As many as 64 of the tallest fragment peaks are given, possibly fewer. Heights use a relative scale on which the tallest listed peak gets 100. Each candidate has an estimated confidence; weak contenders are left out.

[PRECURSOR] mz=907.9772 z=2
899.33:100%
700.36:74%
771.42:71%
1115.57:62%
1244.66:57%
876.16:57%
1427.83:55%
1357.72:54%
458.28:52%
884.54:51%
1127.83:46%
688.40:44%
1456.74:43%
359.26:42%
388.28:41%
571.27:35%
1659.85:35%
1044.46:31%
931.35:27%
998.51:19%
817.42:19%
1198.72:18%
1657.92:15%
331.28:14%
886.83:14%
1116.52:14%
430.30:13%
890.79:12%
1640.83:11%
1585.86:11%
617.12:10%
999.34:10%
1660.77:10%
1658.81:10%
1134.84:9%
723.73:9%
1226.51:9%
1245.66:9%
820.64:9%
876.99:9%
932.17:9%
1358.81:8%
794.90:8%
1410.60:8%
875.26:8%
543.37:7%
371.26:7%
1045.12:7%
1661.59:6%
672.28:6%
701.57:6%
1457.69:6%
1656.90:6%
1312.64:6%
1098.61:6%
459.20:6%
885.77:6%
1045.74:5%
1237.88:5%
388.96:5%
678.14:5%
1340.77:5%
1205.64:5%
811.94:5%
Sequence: (+229.16)-EVIEALNEANDNVR
P(correct): 99%
Not ruled out: none
Mods: a TMT 6/10/11-plex tag on the N-terminus; Molecular formula: C73[13C]4H128N21[15N]O28; Precursor mass error: +1.4 ppm; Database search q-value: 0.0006; Species: Paratrimastix pyriformis; Measured neutral mass: 1813.940 Da
Ions assigned: 331.28 [a1], 359.26 [b1], 371.26 [y3-NH3], 388.28 [y3], 430.30 [a2], 458.28 [b2], 459.20 [b2 M+1], 543.37 [a3], 571.27 [b3], 688.40 [y6], 700.36 [b4], 771.42 [b5], 817.42 [y7], 884.54 [b6], 899.33 [precursor-H2O++], 931.35 [y8], 932.17 [y8 M+1], 998.51 [b7], 999.34 [b7 M+1], 1044.46 [y9], 1098.61 [y10-NH3], 1115.57 [y10], 1116.52 [y10 M+1], 1198.72 [b9], 1226.51 [y11-H2O], 1244.66 [y11], 1245.66 [y11 M+1], 1312.64 [b10], 1340.77 [y12-NH3], 1357.72 [y12], 1358.81 [y12 M+1], 1410.60 [b11-NH3], 1427.83 [b11], 1456.74 [y13], 1457.69 [y13 M+1], 1640.83 [b13]

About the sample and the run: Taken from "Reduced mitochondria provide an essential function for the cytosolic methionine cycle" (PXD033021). Species sampled: Paratrimastix pyriformis. Conditions of this sample: material: cells; tmt channels: differential centrifugation subcellular fractions (LOPIT). The sample was digested using trypsin. Run on Orbitrap Fusion, fragmented with CID. Low-resolution MS/MS; allow 0.5 m/z on fragment masses.